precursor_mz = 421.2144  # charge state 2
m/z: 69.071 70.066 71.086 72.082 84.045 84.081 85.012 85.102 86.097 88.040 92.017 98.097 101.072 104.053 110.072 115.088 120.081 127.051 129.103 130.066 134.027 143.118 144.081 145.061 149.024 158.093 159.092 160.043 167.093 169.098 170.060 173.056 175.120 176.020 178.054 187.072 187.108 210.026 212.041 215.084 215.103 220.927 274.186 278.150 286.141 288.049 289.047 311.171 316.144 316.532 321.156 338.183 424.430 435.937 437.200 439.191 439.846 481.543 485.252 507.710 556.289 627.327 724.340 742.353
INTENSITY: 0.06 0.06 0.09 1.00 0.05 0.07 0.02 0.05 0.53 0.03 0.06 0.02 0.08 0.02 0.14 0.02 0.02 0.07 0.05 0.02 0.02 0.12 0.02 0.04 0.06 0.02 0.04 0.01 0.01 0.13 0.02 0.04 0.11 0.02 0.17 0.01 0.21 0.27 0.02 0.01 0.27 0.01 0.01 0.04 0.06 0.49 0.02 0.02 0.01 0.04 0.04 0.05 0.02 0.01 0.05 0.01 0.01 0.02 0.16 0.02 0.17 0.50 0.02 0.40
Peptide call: VN(+0.98)AAFYR
Assignment confidence: firm
Elemental formula: C39H56N10O11
Calculated mass: 840.4130 Da
Error: +1.5 ppm
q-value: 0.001
Protein: Lysyl oxidase homolog 3 (LOXL3, P58215)
Location: 225-231
Measured neutral mass: 840.414 Da
Order not fixed by the main ion series: none
Identified fragments: [(175.120, "y1"), (338.183, "y2"), (485.252, "y3"), (556.289, "y4"), (627.327, "y5"), (742.353, "y6"), (215.103, "b2"), (286.141, "b3"), (158.093, "y1-NH3"), (321.156, "y2-NH3"), (187.108, "a2"), (187.072, "N(+0.98)A internal"), (72.082, "immonium V"), (120.081, "immonium F")]

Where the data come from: Species sampled: Homo sapiens. Enzymatic digestion was performed using trypsin. Which fragmentation method? HCD.